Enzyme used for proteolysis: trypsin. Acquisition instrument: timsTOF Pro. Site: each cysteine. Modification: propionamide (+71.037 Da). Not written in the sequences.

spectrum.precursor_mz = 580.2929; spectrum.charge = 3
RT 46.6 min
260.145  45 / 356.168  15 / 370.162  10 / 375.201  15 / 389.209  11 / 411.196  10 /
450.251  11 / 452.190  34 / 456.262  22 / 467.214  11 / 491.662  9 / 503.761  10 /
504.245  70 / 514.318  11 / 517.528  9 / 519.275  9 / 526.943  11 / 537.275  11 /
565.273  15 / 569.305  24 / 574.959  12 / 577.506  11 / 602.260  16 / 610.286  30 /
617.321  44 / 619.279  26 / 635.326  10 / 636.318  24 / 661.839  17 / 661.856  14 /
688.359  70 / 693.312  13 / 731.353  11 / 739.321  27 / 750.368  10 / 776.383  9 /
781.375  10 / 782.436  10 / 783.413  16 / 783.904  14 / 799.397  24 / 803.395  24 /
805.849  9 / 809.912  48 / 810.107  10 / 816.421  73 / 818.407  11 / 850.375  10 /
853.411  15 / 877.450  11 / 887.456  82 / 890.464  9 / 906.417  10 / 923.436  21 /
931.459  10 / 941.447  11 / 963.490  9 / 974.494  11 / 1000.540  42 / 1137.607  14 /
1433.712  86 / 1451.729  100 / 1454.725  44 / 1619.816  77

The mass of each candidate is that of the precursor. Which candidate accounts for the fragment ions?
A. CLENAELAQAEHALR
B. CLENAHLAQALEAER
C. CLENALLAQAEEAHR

Answer: B, CLENAHLAQALEAER.

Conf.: high, 99%
Identified fragments:
260.145	a2+
370.162	b6++
375.201	y3+
452.190	int. ENAH
504.245	y4+
569.305	y10++
602.260	b5+
617.321	y5+
661.839	y12++
688.359	y6+
739.321	b6+
799.397	y7-NH3+
816.421	y7+
887.456	y8+
906.417	b8-NH3+
923.436	b8+
1000.540	y9+
1137.607	y10+
1433.712	y13-H2O+
1451.729	y13+